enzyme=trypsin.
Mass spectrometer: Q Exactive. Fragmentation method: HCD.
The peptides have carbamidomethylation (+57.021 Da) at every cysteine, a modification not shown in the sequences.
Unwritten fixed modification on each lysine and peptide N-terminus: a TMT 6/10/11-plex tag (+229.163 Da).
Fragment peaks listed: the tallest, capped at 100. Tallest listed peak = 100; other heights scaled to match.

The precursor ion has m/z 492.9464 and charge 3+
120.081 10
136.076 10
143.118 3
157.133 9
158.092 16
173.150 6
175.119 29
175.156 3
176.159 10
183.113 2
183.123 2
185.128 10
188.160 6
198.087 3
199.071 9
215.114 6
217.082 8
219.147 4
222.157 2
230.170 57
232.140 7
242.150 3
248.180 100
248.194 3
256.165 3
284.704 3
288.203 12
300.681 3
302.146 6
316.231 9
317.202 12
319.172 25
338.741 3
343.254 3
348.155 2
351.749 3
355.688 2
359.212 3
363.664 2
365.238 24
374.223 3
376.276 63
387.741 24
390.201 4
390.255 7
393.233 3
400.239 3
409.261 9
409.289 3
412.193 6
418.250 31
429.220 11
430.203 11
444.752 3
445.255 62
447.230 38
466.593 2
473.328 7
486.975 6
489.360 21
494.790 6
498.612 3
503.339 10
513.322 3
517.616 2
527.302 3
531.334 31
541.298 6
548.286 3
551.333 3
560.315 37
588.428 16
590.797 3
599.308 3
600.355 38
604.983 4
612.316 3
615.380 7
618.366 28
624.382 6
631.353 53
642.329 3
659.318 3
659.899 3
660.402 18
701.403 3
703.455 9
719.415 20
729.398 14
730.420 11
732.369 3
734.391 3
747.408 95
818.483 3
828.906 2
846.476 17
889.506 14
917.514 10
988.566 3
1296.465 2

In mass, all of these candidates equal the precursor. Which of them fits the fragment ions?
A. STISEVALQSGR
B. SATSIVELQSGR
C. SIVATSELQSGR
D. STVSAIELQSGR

(A)
Ion matches (b and y): 14 for A, 7 for B, 7 for C and 8 for D.

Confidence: 99%
Matched peaks: internal AL-CO at 157.13, y1-NH3 at 158.09, y1 at 175.12, internal AL at 185.13, internal SE-H2O at 199.07, y2-NH3 at 215.11, internal SE at 217.08, tag ion at 230.17, y2 at 232.14, internal LQ at 242.15, y3-NH3 at 302.15, b1 at 317.20, y3 at 319.17, a2 at 390.26, b2-H2O at 400.24, b2 at 418.25, y4-H2O at 429.22, y4-NH3 at 430.20, y4 at 447.23, a3 at 503.34, b3-H2O at 513.32, b3 at 531.33, y5 at 560.32, b4-H2O at 600.36, b4 at 618.37, y6 at 631.35, a5 at 719.42, b5-H2O at 729.40, y7 at 730.42, b5 at 747.41, a6 at 818.48, b6 at 846.48, b7 at 917.51